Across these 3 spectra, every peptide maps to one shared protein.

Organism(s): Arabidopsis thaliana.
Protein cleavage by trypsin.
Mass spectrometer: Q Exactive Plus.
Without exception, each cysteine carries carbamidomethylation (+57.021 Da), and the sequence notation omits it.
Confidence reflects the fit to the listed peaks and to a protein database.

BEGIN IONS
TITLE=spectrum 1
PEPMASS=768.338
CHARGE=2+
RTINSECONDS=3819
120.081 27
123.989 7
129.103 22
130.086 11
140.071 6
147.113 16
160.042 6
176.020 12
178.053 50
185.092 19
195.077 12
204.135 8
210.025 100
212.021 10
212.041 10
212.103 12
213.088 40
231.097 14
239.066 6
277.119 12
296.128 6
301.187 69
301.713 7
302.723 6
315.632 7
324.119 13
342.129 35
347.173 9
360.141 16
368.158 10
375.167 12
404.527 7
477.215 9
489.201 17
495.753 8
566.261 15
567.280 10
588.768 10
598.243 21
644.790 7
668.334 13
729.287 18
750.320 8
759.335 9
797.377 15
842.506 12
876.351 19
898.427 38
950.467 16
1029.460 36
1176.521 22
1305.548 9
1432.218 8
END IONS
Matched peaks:
147.113	y1
204.135	y2
301.187	y3
567.280	y5
668.334	y6
797.377	y7
898.427	y8
1029.460	y9
1176.521	y10
588.768	y10++
231.097	b2
360.141	b3
129.103	y1-H2O
130.086	y1-NH3
644.790	y11-NH3++
213.088	b2-H2O
342.129	b3-H2O
489.201	b4-H2O
759.335	parent-H2O++
277.119	int. EF
368.158	int. ETH
120.081	imm F
Top candidate: ETEFMTETHEPGK
Estimated probability: 99%
Other candidates: nothing close

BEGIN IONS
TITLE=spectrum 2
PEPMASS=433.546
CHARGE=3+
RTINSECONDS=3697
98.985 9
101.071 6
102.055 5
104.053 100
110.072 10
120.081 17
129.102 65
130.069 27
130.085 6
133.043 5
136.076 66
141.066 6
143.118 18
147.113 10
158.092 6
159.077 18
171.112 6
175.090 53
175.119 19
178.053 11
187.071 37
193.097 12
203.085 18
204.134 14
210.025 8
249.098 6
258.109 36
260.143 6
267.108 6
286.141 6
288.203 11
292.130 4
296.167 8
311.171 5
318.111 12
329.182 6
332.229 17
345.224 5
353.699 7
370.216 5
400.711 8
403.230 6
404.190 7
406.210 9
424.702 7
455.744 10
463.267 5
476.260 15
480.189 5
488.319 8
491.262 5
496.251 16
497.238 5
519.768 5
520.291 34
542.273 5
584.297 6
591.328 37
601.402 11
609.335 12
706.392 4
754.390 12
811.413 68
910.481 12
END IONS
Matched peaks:
147.113	y1
204.134	y2
332.229	y3
463.267	y4
520.291	y5
591.328	y6
296.167	y6++
754.390	y7
811.413	y8
406.210	y8++
910.481	y9
455.744	y9++
491.262	y10++
584.297	y12++
203.085	b2
318.111	b3
129.102	y1-H2O
130.085	y1-NH3
175.090	a2
143.118	int. AV-CO
159.077	int. AD-CO
171.112	int. AV
187.071	int. AD
258.109	int. ADA
260.143	int. MK
286.141	int. DAV
292.130	int. GYA
104.053	imm M
136.076	imm Y
Top candidate: MADAVGYAGMKGK
Estimated probability: 99%
Other candidates: nothing close

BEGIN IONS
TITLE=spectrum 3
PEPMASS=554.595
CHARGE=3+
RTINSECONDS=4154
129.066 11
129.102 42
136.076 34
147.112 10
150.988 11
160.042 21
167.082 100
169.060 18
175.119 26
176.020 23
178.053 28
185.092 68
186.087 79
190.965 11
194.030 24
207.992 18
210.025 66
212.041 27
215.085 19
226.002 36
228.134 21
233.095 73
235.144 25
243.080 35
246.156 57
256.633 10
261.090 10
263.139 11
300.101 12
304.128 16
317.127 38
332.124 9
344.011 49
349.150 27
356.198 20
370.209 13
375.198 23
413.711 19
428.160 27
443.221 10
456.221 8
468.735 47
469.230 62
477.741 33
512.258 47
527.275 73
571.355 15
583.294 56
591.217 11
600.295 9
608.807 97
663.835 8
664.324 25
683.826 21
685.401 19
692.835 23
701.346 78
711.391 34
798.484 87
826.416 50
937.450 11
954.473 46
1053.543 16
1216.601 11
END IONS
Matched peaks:
175.119	y1
246.156	y2
375.198	y3
512.258	y4
256.633	y4++
583.294	y5
711.391	y6
356.198	y6++
826.416	y7
413.711	y7++
954.473	y8
477.741	y8++
1053.543	y9
527.275	y9++
1216.601	y10
608.807	y10++
701.346	y12++
261.090	b2
937.450	y8-NH3
468.735	y8-H2O++
469.230	y8-NH3++
600.295	y10-NH3++
663.835	y11-H2O++
664.324	y11-NH3++
692.835	y12-NH3++
243.080	b2-H2O
300.101	b3-H2O
428.160	b4-H2O
591.217	b5-H2O
233.095	a2
186.087	int. GQ
228.134	int. VQ
235.144	int. YV-CO
263.139	int. YV
317.127	int. MGQ
349.150	int. GQY
443.221	int. QDKA
136.076	imm Y
Top candidate: EMGQYVQDKAHEAR
Estimated probability: 99%
Other candidates: nothing close

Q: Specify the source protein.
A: Oleosin 20.3 kDa (OL2, Q42431).

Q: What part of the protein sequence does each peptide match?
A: MADAVGYAGMKGK (147-159), EMGQYVQDKAHEAR (160-173), ETEFMTETHEPGK (174-186).

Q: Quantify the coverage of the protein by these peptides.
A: Out of 191 residues, 40; that is 21%.